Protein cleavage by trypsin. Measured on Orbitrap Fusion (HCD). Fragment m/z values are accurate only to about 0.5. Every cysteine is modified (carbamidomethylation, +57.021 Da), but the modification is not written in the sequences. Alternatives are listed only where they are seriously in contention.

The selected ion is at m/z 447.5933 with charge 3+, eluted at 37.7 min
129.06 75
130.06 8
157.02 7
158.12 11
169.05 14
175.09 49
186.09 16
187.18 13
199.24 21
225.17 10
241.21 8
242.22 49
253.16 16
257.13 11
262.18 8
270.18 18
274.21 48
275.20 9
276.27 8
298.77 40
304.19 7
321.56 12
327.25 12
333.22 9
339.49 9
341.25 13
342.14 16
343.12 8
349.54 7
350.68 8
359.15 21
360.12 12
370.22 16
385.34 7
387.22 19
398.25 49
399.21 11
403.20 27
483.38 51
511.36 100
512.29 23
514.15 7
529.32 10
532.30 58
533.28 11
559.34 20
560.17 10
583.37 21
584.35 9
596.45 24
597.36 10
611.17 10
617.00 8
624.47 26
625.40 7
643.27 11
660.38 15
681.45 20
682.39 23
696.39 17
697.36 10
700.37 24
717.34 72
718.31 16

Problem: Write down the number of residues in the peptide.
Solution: Length: 11 residues.

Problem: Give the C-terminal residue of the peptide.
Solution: R (arginine).

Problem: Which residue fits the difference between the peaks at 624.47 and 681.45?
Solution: Observed difference: 56.98. Matching residue: glycine (G). Residue mass: 57.02.

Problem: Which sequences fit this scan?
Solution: LRQLLGQEEVR
Assignment confidence: almost certain

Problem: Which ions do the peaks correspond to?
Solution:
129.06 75 n/a
130.06 8 n/a
157.02 7 y1-H2O
158.12 11 y1-NH3
169.05 14 n/a
175.09 49 y1
186.09 16 n/a
187.18 13 n/a
199.24 21 n/a
225.17 10 n/a
241.21 8 n/a
242.22 49 a2
253.16 16 b2-NH3
257.13 11 y2-NH3
262.18 8 n/a
270.18 18 b2
274.21 48 y2
275.20 9 n/a
276.27 8 n/a
298.77 40 n/a
304.19 7 n/a
321.56 12 n/a
327.25 12 n/a
333.22 9 n/a
339.49 9 n/a
341.25 13 b6++
342.14 16 n/a
343.12 8 n/a
349.54 7 n/a
350.68 8 n/a
359.15 21 y6++
360.12 12 n/a
370.22 16 a3
385.34 7 y3-H2O
387.22 19 n/a
398.25 49 b3
399.21 11 b3 isotope
403.20 27 y3
483.38 51 a4
511.36 100 b4
512.29 23 b4 isotope
514.15 7 n/a
529.32 10 n/a
532.30 58 y4
533.28 11 y4 isotope
559.34 20 n/a
560.17 10 n/a
583.37 21 n/a
584.35 9 n/a
596.45 24 n/a
597.36 10 n/a
611.17 10 n/a
617.00 8 n/a
624.47 26 b5
625.40 7 b5 isotope
643.27 11 n/a
660.38 15 y5
681.45 20 b6
682.39 23 n/a
696.39 17 n/a
697.36 10 n/a
700.37 24 n/a
717.34 72 y6
718.31 16 y6 isotope

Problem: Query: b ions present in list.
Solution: b2, b3, b4, b5 and b6.

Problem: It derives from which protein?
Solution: DEAD-box ATP-dependent RNA helicase RhpA (NS319_14480, A0A147HTU6, Sphingomonas sanguinis), residues 235 to 245; the same sequence is also encoded elsewhere (other genes: 4).

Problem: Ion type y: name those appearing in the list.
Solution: y1, y2, y3, y4, y5 and y6.